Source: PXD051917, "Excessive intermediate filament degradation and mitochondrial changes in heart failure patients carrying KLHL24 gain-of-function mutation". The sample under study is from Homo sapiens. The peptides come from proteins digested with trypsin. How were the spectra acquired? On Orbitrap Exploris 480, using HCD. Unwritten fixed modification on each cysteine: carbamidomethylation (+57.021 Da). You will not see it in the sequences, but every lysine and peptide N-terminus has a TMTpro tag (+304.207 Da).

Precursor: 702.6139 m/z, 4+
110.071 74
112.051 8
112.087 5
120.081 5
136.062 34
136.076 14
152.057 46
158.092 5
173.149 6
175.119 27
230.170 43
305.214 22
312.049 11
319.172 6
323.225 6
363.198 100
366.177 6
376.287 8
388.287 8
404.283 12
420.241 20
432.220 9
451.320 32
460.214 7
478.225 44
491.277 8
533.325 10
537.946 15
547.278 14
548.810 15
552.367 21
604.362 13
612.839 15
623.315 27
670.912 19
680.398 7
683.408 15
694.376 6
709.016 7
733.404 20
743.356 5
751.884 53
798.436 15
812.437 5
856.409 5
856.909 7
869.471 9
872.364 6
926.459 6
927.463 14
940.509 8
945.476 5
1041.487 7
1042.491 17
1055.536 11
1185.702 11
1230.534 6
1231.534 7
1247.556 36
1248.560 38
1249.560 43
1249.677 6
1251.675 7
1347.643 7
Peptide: N(+0.98)KEDQYDHLDAADMTK
Match probability: 99%
Not ruled out: none
Modifications: deamidation on N1
Molecular formula: C102[13C]21H194N24[15N]6O41S
Theoretical neutral mass: 2806.4265 Da
Matched intensity: 36%
Bonds covered: 13 of 15
Protein match: Heat shock 70 kDa protein 4 (HSPA4, P34932)
Position in protein: 718-733
Measured neutral mass: 2806.426 Da
Order not fixed by the main ion series: K2-D4
Fragment annotation:
y1: 451.320
y2: 552.367
y3: 683.408
y4: 798.436
y5: 869.471
y6: 940.509
y7: 1055.536
y12++: 856.409
b1: 420.241
b4++: 548.810
b5++: 612.839
b6++: 694.376
b7++: 751.884
b8+++: 547.278
b10+++: 623.315
b13+++: 709.016
internal-DHL: 366.177
imm H: 110.071
imm Y: 136.076
tag ion: 305.214
y12++ isotope: 856.909